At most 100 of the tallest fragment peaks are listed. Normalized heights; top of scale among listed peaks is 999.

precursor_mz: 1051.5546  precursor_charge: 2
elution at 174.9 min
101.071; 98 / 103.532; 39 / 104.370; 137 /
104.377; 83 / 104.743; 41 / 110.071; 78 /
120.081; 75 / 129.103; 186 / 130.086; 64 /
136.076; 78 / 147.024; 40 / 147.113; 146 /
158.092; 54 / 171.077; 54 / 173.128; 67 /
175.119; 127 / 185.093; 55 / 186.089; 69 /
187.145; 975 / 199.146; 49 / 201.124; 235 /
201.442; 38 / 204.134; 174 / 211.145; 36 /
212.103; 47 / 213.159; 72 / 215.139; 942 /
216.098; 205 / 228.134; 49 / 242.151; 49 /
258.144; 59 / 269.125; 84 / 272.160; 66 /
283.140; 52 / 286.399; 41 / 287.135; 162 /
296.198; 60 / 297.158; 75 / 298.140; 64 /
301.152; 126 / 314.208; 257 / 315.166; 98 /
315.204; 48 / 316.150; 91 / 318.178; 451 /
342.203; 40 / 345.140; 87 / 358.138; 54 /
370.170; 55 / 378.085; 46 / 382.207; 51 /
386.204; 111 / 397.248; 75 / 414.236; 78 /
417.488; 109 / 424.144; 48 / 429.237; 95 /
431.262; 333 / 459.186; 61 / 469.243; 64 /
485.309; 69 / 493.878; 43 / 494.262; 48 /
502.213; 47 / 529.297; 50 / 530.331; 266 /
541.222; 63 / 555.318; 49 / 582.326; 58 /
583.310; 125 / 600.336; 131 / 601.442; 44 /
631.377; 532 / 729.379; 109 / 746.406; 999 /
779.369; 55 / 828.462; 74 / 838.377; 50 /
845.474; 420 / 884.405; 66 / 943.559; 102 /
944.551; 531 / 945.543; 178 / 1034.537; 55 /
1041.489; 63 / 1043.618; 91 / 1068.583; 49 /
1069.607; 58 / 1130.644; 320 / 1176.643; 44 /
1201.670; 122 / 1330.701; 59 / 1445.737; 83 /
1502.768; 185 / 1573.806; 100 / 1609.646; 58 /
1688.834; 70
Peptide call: TIVTNAGDEASVVVN[+0.9840]TVLNGK
Confidence: high, 99%
Modified residues: deamidation on N15 | Molecular formula: C89H152N24O34 | Monoisotopic mass: 2101.0903 Da | Cleavages seen: 17 of 20 | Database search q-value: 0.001 | Source protein: Chaperonin GroEL (groEL, Q7WNS4) | Residues: 453-473 | Species: Bordetella bronchiseptica | Order not fixed by the main ion series: T1-I2, T4-N5, D8-E9
Peak labels: 129.10 y1-H2O, 130.09 y1-NH3, 147.11 y1, 158.09 int(NA-CO), 173.13 int(VT-CO), 186.09 int(NA), 187.15 a2, 199.15 int(VV), 201.12 int(VT), 204.13 y2, 213.16 int(IV), 215.14 b2, 216.10 int(TN), 228.13 int(LN), 258.14 int(ASV), 269.13 int(TNA-H2O), 287.14 int(TNA), 296.20 b3-H2O, 297.16 int(VTN-H2O), 298.14 int(VN[+0.9840]T-H2O), 301.15 y3-NH3, 314.21 b3, 315.17 int(VTN), 316.15 int(VN[+0.9840]T), 318.18 y3, 358.14 int(NAGD), 386.20 int(VTNA), 397.25 b4-H2O, 414.24 y4-NH3, 429.24 int(N[+0.9840]TVL), 431.26 y4, 529.30 b5, 530.33 y5, 582.33 b6-H2O, 583.31 b6-NH3, 600.34 b6, 631.38 y6, 729.38 y7-NH3, 746.41 y7, 845.47 y8, 884.41 b9-NH3, 944.55 y9, 1041.49 b11-H2O, 1043.62 y10, 1130.64 y11, 1201.67 y12, 1445.74 y14, 1502.77 y15, 1573.81 y16

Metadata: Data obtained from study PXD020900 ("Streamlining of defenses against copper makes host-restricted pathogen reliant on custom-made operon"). Taxonomy: Bordetella bronchiseptica. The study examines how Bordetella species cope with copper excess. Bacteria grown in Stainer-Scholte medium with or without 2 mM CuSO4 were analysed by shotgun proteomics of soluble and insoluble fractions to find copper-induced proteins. Experimental condition: material: cells; medium: Stainer-Scholte medium. The peptides result from digestion with trypsin. What were the spectra measured on? Q Exactive.